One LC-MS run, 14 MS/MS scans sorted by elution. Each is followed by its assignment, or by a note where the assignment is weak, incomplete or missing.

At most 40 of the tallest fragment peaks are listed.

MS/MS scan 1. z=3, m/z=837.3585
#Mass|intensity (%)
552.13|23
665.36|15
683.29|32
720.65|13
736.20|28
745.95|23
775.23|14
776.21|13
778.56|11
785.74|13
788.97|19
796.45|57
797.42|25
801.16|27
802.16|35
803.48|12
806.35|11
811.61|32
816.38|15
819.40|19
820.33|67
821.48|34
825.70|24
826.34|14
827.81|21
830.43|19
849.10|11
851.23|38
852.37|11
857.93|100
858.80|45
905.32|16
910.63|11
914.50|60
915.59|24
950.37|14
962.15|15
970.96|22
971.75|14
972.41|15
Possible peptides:
#1 EEPDVIINC[Carbamidomethyl]GAM[Oxidation]TNVDGC[Carbamidomethyl]ETNR	90%
Elemental formula: C98H160N30O41S3 | Precursor error: +0.7 ppm | Order not shown by the fragments: E1-V5, N8-C9, G10-N14, G17-R22
Fragment assignments:
552.13	b5-H2O
683.29	b6
720.65	y13++
736.20	y6
796.45	b7
797.42	b7 13C
830.43	b15++
851.23	y7
852.37	y7 13C
857.93	y15++
914.50	y16++
950.37	y8
970.96	y17++

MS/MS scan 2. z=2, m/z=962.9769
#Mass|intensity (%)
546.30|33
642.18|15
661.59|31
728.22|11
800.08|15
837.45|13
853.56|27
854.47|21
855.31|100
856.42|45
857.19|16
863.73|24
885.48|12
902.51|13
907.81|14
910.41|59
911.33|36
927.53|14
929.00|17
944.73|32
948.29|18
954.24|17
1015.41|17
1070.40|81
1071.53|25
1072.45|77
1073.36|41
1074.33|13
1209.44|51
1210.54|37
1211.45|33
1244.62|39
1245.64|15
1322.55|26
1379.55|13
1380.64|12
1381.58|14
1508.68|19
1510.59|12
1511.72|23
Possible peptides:
#1 SITLSTLHGC[Carbamidomethyl]PPDEIER	99%
Elemental formula: C81H133N23O29S | Precursor error: +1.7 ppm | Order not shown by the fragments: S1-L4, S5-T6, P11-D13, I15-R17
Fragment assignments:
546.30	y4
661.59	y11++ or y5
837.45	y7-H2O
853.56	b8
855.31	y7
856.42	y7 13C
910.41	b9
911.33	b9 13C
954.24	p-H2O++
1015.41	y8
1070.40	b10
1071.53	b10 13C
1072.45	y9
1073.36	y9 13C
1209.44	y10
1210.54	y10 13C
1322.55	y11
1379.55	b13
1380.64	b13 13C
1508.68	b14
1510.59	y13

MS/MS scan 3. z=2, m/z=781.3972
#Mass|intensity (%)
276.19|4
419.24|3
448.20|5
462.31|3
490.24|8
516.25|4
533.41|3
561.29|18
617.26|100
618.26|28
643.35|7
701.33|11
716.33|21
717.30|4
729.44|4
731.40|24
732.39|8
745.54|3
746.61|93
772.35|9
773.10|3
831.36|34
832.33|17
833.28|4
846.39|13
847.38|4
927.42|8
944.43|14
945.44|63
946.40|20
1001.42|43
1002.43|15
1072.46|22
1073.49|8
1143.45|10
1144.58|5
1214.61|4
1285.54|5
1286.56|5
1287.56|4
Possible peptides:
#1 YIAAAAGLDVPEDTR	99%
Elemental formula: C68H108N18O24 | Precursor error: +0.9 ppm | Order not shown by the fragments: Y1-I2, P11-D13, T14-R15
Fragment assignments:
276.19	y2
419.24	b4
462.31	a5
490.24	b5
533.41	a6
561.29	b6
617.26	y5
643.35	y13++
716.33	y6
717.30	y6 13C
731.40	b8
732.39	b8 13C
772.35	p-H2O++
831.36	y7
832.33	y7 13C
846.39	b9
847.38	b9 13C
927.42	b10-H2O or y8-NH3
944.43	y8
945.44	b10
946.40	b10 13C
1001.42	y9
1002.43	y9 13C
1072.46	y10
1073.49	y10 13C
1143.45	y11
1144.58	y11 13C
1214.61	y12
1285.54	y13
1286.56	b13
1287.56	b13 13C

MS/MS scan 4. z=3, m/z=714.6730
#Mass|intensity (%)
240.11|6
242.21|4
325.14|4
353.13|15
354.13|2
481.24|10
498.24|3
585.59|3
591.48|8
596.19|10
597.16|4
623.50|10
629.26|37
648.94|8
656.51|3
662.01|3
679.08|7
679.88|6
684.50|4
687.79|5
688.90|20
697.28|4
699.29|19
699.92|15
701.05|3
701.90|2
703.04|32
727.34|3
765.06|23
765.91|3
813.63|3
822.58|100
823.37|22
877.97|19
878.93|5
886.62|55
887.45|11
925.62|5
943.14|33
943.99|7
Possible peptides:
#1 EQLQDMTDSVTDKVNQYK	90%
Elemental formula: C89H144N24O35S | Precursor error: +1.2 ppm | Order not shown by the fragments: E1-Q2, D8-V10, T11-K18
Fragment assignments:
240.11	b2-H2O
353.13	b3-H2O
481.24	b4-H2O or b8++
498.24	y8++
591.48	y10++ or y15+++
596.19	b5-H2O
629.26	y16+++
648.94	y11++
699.29	y12++
727.34	b6-H2O
765.06	y13++
822.58	y14++
886.62	y15++
943.14	y16++

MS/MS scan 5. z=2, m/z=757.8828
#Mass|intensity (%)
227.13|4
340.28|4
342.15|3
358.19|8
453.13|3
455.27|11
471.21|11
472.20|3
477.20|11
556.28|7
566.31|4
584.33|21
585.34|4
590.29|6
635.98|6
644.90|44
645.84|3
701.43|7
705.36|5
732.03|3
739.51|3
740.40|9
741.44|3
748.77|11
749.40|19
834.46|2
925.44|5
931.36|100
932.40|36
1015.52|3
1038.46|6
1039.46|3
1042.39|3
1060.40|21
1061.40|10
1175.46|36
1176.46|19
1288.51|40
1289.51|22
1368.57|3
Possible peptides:
#1 ILLDEPEDLGGTDK	99%
Elemental formula: C65H107N15O26 | Precursor error: -0.1 ppm | Organism: Eubacterium limosum | Order not shown by the fragments: G10-D13
Fragment assignments:
227.13	b2
340.28	b3
455.27	b4
477.20	y5
556.28	a5
566.31	b5-H2O
584.33	b5
585.34	b5 13C
590.29	y6
644.90	y12++
701.43	y13++
705.36	y7
748.77	p-H2O++
834.46	y8
925.44	b8
931.36	y9
932.40	y9 13C
1038.46	b9
1039.46	b9 13C
1042.39	y10-H2O
1060.40	y10
1061.40	y10 13C
1175.46	y11
1176.46	y11 13C
1288.51	y12
1289.51	y12 13C
1368.57	b13

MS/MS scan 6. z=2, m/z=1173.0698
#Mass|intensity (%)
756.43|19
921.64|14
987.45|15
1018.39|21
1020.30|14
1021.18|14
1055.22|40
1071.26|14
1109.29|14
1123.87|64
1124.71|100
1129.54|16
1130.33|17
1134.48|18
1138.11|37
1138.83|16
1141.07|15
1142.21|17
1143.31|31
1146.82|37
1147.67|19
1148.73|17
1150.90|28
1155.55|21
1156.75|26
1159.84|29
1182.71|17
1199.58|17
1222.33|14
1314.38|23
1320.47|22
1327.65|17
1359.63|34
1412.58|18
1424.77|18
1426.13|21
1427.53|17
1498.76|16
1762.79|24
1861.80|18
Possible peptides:
#1 AKADVVGDMVNVQGLADAEDEAK	60%
Fragment assignments:
756.43	b8
1018.39	y10
1129.54	y11-NH3
1199.58	b12
1327.65	b13
1359.63	y13

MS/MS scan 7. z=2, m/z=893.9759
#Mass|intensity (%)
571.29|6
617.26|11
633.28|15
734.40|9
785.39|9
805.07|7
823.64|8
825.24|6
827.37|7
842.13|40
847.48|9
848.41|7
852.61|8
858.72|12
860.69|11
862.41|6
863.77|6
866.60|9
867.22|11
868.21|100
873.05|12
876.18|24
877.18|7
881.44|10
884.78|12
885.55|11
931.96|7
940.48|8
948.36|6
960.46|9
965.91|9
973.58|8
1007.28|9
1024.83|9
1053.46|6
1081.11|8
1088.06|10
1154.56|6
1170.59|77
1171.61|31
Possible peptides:
#1 VSESDVPILLTGESGVGK	90%
Elemental formula: C77H131N19O29 | Precursor error: +0.7 ppm | Order not shown by the fragments: V1-V6, P7-I8, G12-K18
Fragment assignments:
617.26	b6
633.28	y7
734.40	y8
827.37	b8
847.48	y9
884.78	p-H2O++
940.48	b9
960.46	y10
1053.46	b10
1154.56	b11
1170.59	y12
1171.61	y12 13C

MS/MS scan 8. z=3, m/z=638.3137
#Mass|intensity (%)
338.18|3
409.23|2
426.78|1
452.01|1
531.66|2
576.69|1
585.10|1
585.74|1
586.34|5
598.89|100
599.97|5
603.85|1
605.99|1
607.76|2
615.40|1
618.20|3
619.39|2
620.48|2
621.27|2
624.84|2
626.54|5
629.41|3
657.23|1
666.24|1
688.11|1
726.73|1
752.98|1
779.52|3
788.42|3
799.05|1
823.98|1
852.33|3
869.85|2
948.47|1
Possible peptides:
#1 ELIFTTDQIDAQEAYR	90%
Elemental formula: C84H129N21O30 | Precursor error: -1.1 ppm | Order not shown by the fragments: E1-I9, D10-A14, Y15-R16
Fragment assignments:
586.34	b5-H2O
788.42	b14++
852.33	y7

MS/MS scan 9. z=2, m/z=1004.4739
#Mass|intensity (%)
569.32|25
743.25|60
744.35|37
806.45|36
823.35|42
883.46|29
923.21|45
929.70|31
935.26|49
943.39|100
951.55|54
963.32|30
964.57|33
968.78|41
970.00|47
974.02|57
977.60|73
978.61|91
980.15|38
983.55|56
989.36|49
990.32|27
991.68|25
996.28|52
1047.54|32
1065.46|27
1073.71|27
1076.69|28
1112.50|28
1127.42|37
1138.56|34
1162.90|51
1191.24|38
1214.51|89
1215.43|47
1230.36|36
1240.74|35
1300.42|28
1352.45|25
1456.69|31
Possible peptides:
#1 TTGYEEISLASLSSGDYSK	90%
Elemental formula: C86H134N20O35 | Precursor error: +0.6 ppm | Order not shown by the fragments: T1-E5, E6-I7, L9-A10, S11-L12, G15-K19
Fragment assignments:
569.32	y5
743.25	y7
744.35	y7 13C
943.39	y9
1065.46	b10
1127.42	y11
1214.51	y12
1215.43	y12 13C
1352.45	b13
1456.69	y14

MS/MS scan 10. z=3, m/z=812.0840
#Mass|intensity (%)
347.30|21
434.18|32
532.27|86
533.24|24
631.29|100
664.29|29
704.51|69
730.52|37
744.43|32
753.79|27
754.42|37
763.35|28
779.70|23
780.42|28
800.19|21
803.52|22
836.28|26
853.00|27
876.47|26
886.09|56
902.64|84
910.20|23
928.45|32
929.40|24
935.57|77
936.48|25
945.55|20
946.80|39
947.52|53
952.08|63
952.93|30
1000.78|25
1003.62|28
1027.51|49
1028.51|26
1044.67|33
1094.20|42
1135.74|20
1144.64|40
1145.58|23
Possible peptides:
#1 LSEVLGTEVVFNDDGEVVGQVTK	90%
Elemental formula: C106H172N26O39 | Precursor error: +1.1 ppm | Organism: Eubacterium limosum | Order not shown by the fragments: L1-V4, G6-E8, F11-E16, G19-Q20
Fragment assignments:
347.30	y3
532.27	y5
533.24	y5 13C
631.29	y6
704.51	y13++
730.52	y7
753.79	y14++
803.52	y15++
853.00	b16++
902.64	b17++
928.45	b9
929.40	b9 13C
946.80	y18++
952.08	b18++
1003.62	y19++
1027.51	b10
1028.51	b10 13C
1044.67	b20++
1094.20	b21++
1135.74	b22-H2O++
1144.64	b22++

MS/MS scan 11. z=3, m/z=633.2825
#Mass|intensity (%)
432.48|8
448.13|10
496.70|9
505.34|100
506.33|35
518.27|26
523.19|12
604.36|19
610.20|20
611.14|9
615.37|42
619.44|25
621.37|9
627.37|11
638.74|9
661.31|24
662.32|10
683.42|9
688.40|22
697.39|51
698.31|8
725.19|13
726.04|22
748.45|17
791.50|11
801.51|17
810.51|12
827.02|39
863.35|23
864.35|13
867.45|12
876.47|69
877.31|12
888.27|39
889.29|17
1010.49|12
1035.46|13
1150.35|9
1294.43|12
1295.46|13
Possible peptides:
#1 YDFSDPYFDSGVGMAVK	99%
Elemental formula: C87H120N18O28S | Precursor error: +0.9 ppm | Organism: Eubacterium limosum | Order not shown by the fragments: Y1-D2, F3-P6
Fragment assignments:
432.48	y9++
448.13	y4
496.70	y10-H2O++
505.34	y5
506.33	y5 13C
518.27	b8++
604.36	y6
610.20	b5-H2O or b10-H2O++
619.44	b10++
638.74	b11-H2O++
661.31	y7
662.32	y7 13C
688.40	b12-H2O++
697.39	b12++
725.19	b6
726.04	b13++
748.45	y8
791.50	b14++
801.51	y15-H2O++
810.51	y15++
827.02	b15++
863.35	y9
864.35	y9 13C
867.45	b16-H2O++
876.47	b16++
888.27	b7
889.29	b7 13C
1010.49	y10
1035.46	b8
1150.35	b9
1294.43	b11

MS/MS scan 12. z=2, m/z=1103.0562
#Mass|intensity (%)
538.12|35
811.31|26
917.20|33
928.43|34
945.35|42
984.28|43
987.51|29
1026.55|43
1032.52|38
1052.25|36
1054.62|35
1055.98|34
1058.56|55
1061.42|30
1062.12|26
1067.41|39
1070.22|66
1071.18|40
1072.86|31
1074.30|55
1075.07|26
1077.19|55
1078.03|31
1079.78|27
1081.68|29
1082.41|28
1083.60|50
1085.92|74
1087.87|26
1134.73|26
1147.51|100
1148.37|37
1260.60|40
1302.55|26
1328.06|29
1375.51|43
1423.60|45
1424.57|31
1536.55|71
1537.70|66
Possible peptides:
#1 EGANLAILYLDSDDDAAAIVR	90%
Elemental formula: C95H153N25O35 | Precursor error: +0.8 ppm | Order not shown by the fragments: E1-I7, Y9-L10, S12-D13, D14-R21
Fragment assignments:
538.12	b6-H2O
928.43	b9-NH3 or y9-NH3
945.35	y9 or b9
1032.52	y10
1058.56	b10
1147.51	y11
1148.37	y11 13C
1260.60	y12 or b12
1375.51	b13
1423.60	y13
1424.57	y13 13C
1536.55	y14
1537.70	y14 13C

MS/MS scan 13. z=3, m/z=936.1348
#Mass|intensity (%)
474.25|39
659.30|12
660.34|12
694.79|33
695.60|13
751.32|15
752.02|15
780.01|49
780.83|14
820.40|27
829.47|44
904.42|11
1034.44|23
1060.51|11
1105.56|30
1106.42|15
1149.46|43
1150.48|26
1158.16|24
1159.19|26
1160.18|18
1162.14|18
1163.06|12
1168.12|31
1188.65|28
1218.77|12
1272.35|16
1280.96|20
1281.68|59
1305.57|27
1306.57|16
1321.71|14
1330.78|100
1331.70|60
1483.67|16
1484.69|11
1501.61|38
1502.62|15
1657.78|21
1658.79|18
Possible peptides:
#1 ALTSVC[Carbamidomethyl]GTIDAVEALGVDVDC[Carbamidomethyl]SVDIVK	50%
#2 ALTSVC[Carbamidomethyl]GTIDAVEALGVDVDC[Carbamidomethyl]SVEVVK	40%
The evidence is split between these peptides.
Fragment assignments for the leading candidate:
474.25	y4
659.30	b13++
660.34	y6
694.79	b14++
751.32	b15++
780.01	b16++
820.40	y7
829.47	b17++
1034.44	y9
1149.46	y10
1150.48	y10 13C
1158.16	b23-H2O++
1159.19	y22-H2O++
1168.12	y22++
1188.65	b12
1280.96	b25++
1305.57	y12
1306.57	y12 13C
1321.71	b26-H2O++
1330.78	b26++
1483.67	b15-H2O
1484.69	b15-H2O 13C
1501.61	b15
1502.62	b15 13C
1657.78	b17
1658.79	b17 13C

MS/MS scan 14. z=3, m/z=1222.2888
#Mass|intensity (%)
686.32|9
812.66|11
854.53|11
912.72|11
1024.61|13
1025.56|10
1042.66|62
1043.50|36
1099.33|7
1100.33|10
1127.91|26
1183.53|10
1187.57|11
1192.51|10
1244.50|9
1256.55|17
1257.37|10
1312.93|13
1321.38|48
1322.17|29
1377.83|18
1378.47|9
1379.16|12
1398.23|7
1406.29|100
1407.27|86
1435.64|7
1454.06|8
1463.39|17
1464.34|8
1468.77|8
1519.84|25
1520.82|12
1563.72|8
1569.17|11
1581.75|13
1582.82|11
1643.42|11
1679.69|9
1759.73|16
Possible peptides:
#1 SIVTQVLLGIEEEGLPYSLEEKDNNDGVELAYK	90%
Elemental formula: C162H258N38O58 | Precursor error: +1.1 ppm | Order not shown by the fragments: S1-Q5, V6-L8, G9-I10, P16-L19, E20-Y32
Fragment assignments:
812.66	y14++
854.53	b8
912.72	y16++ or b17-H2O++
1024.61	b10
1025.56	b10 13C
1042.66	y18++
1099.33	y19++
1127.91	y20++
1192.51	y21++
1256.55	y22++
1321.38	y23++
1406.29	y25++
1435.64	b26-NH3++
1468.77	b14
1563.72	b15-H2O
1569.17	y28++
1581.75	b15
1582.82	b15 13C
1759.73	b32++

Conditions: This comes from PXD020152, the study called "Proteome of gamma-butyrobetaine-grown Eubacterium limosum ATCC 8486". Sample origin: Eubacterium limosum. Experimental condition: strain: ATCC 8486; genome: CP019962.1; material: cells; treatment: gamma-butyrobetaine as growth substrate; dose: 50 mM; medium: defined anaerobic low salt medium. Enzyme: trypsin. What were the spectra measured on? Orbitrap Fusion. Fragment masses are of low resolution, good to about 0.5 m/z.